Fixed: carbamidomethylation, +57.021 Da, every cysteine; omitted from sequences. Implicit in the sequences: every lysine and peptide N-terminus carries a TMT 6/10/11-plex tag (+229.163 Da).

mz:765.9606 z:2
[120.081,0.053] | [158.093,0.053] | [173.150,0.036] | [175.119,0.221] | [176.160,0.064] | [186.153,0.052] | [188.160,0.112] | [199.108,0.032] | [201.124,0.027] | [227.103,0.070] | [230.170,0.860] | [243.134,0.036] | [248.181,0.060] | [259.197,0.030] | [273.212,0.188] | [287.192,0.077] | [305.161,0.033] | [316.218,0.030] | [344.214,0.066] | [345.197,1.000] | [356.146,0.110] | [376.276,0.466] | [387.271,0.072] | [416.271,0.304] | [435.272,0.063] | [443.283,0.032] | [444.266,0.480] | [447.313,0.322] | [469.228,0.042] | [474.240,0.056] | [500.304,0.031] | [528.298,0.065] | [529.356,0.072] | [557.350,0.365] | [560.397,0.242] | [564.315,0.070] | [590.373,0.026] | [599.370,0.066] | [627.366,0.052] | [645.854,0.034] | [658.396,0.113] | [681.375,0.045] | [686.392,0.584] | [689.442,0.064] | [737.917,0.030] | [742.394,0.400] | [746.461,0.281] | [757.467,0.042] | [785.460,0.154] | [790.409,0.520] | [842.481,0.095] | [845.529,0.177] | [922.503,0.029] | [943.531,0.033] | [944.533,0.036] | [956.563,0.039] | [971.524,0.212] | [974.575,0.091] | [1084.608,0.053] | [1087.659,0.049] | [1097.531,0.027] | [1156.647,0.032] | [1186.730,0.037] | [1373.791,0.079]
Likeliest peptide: DVLEVGELAK
Chance of being right: 99%
Other candidates: none
Modified residues: only the fixed ones
Molecular formula: C63[13C]8H121N13[15N]2O21
Matched intensity: 67%
Backbone bonds with an ion: 9 of 9
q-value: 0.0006
Protein match: N-alpha-acetyltransferase 50 (Naa50, Q6PGB6)
Location: 38-47
Measured neutral mass: 1529.907 Da
Stretches of unproven order: none
Peak identities: 345.20 is b1, 230.17 is tag ion, 686.39 is b4, 444.27 is b2, 376.28 is y1, 557.35 is b3, 447.31 is y2, 416.27 is a2, 746.46 is y5, 560.40 is y3, 971.52 is b7, 845.53 is y6, 785.46 is b5, 658.40 is a4, 842.48 is b6, 974.58 is y7, 529.36 is a3, 689.44 is y4, 1084.61 is b8, 1087.66 is y8, 757.47 is a5, 956.56 is y7-H2O, 1186.73 is y9, 243.13 is int LE, 944.53 is a7 M+1, 943.53 is a7

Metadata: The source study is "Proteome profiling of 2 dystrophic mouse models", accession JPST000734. Biological source: Mus musculus. Conditions of this sample: strain: C57BL/6 background; material: tibialis anterior muscle; health: mixed: healthy and Duchenne muscular dystrophy models; time: 16 weeks of age; multiplexed genotypes: wild type, mdx, mdx52 (3 mice each); fraction: IEF fraction 23. Digestion: trypsin. Recorded with HCD fragmentation (instrument: Q Exactive).